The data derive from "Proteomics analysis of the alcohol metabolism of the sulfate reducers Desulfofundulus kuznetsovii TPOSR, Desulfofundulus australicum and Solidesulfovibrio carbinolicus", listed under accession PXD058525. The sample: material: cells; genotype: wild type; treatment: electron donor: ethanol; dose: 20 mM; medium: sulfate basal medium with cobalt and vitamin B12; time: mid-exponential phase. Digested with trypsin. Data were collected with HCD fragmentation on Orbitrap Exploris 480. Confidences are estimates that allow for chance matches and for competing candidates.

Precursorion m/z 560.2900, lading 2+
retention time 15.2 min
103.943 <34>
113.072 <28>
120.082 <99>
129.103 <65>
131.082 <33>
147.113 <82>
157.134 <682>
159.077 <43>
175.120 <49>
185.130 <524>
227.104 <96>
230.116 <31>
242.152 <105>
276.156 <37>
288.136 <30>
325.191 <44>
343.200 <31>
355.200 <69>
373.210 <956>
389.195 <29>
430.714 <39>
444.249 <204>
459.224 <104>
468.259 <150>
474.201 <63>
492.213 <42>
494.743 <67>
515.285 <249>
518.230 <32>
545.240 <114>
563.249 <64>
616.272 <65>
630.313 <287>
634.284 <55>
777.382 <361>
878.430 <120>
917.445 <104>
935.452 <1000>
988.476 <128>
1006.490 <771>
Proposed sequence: IAGTFDAAPEK (99%)
Modifications: none; Formula: C50H78N12O17; Theoretical neutral mass: 1118.5608 Da; Error: +4.2 ppm; Bond coverage: 10 of 10; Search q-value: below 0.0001
Annotation:
ion	m/z
immonium F	120.082
y1-H2O	129.103
int(GT-CO)	131.082
y1	147.113
a2	157.134
int(GT)	159.077
b2	185.130
int(PE)	227.104
int(AGT)	230.116
b3	242.152
y2	276.156
b4-H2O	325.191
b4	343.200
y3-H2O	355.200
y3	373.210
y7++	389.195
y8-H2O++	430.714
y4	444.249
y9-H2O++	459.224
y10-H2O++	494.743
y5	515.285
y6	630.313
y7	777.382
y8	878.430
y9-H2O	917.445
y9	935.452
y10-H2O	988.476
y10	1006.490